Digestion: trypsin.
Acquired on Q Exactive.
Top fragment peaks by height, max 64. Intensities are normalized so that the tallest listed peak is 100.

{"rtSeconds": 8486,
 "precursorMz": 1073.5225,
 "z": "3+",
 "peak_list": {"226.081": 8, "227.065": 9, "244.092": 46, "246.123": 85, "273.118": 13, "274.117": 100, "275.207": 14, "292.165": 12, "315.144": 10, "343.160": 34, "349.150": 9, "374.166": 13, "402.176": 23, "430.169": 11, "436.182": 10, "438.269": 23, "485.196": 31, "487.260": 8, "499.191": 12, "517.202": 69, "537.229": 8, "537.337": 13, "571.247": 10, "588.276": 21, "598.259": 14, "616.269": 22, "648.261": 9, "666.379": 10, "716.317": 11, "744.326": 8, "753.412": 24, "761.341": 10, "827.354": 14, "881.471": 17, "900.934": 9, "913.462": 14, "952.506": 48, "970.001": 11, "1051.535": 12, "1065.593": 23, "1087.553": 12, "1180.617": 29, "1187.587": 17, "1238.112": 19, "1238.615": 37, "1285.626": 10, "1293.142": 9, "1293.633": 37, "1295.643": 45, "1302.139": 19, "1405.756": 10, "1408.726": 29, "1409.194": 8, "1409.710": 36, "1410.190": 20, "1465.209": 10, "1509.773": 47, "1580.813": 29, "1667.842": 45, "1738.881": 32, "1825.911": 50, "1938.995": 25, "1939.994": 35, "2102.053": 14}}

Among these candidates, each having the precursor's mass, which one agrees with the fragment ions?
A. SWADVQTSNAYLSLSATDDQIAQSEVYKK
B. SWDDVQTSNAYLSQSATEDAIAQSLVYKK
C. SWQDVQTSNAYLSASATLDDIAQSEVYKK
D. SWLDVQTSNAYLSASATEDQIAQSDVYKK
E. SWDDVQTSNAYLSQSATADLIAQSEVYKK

The peptide is SWQDVQTSNAYLSASATLDDIAQSEVYKK (C). Ion matches (b and y): 9 for A, 4 for B, 30 for C, 4 for D and 9 for E.

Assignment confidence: confident, 99%
Labelled peaks: [(275.21, "y2 +KK"), (438.27, "y3 +Y"), (537.34, "y4 +V"), (666.38, "y5 +E"), (753.41, "y6 +S"), (881.47, "y7 +Q"), (952.51, "y8 +A"), (1065.59, "y9 +I"), (1180.62, "y10 +D"), (1295.64, "y11 +D"), (1408.73, "y12 +L"), (1509.77, "y13 +T"), (1580.81, "y14 +A"), (1667.84, "y15 +S"), (1738.88, "y16 +A"), (1825.91, "y17 +S"), (913.46, "y17^2"), (1939.00, "y18 +L"), (970.00, "y18^2"), (2102.05, "y19 +Y"), (1051.54, "y19^2"), (1187.59, "y22^2 +SNA"), (1238.11, "y23^2 +T"), (1302.14, "y24^2 +Q"), (1409.19, "y26^2 +DV"), (274.12, "b2 +SW"), (402.18, "b3 +Q"), (517.20, "b4 +D"), (616.27, "b5 +V"), (744.33, "b6 +Q"), (1293.14, "y24-H2O^2"), (1293.63, "y24-NH3^2"), (499.19, "b4-H2O"), (598.26, "b5-H2O"), (246.12, "a2"), (588.28, "a5"), (244.09, "internal QD"), (273.12, "internal SNA"), (292.17, "internal YK"), (315.14, "internal WQ"), (343.16, "internal QDV"), (349.15, "internal NAY"), (374.17, "internal TSNA"), (430.17, "internal WQD"), (436.18, "internal SNAY"), (1238.62, "y23^2 iso1"), (1939.99, "y18 iso1")]